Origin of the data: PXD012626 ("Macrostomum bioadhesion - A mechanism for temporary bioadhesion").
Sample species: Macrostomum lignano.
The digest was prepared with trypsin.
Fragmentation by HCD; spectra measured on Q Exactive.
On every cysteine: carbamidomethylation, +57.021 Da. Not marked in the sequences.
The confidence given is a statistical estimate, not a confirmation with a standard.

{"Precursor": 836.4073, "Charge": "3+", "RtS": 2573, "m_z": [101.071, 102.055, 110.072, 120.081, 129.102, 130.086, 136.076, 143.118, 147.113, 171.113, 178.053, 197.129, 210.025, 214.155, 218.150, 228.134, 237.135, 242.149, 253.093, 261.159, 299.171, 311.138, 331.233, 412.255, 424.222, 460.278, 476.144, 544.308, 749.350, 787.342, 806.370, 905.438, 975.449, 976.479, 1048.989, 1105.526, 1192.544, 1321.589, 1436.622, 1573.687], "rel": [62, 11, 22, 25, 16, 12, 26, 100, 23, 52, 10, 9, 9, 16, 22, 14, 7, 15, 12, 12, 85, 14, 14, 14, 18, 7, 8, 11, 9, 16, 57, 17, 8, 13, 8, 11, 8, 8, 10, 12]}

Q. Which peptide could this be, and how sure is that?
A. AVQLFYLVHDESEAVGCEELAK
Conf.: almost certain

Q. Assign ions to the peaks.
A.
* 101.071 = imm Q
* 102.055 = imm E
* 110.072 = imm H
* 120.081 = imm F
* 129.102 = y1-H2O
* 130.086 = y1-NH3
* 136.076 = imm Y
* 143.118 = a2
* 147.113 = y1
* 171.113 = b2
* 214.155 = internal QL-CO
* 218.150 = y2
* 228.134 = internal VQ
* 237.135 = internal VH
* 242.149 = internal QL
* 253.093 = internal HD
* 261.159 = internal LF
* 299.171 = b3
* 311.138 = internal FY
* 331.233 = y3
* 412.255 = b4
* 424.222 = internal LFY
* 460.278 = y4
* 476.144 = internal GCEE
* 749.350 = y6
* 787.342 = y14 2+
* 806.370 = y7
* 905.438 = y8
* 976.479 = y9
* 1105.526 = y10
* 1192.544 = y11
* 1321.589 = y12
* 1436.622 = y13
* 1573.687 = y14

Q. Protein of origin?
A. Calmodulin (A0A1I8HMP7), residues 84 to 105 (other genes whose proteins hold it: 4).

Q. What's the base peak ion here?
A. The peak at m/z 143.118 comes from a2, that is, the first 2 residues (AV), charge 1+, minus CO.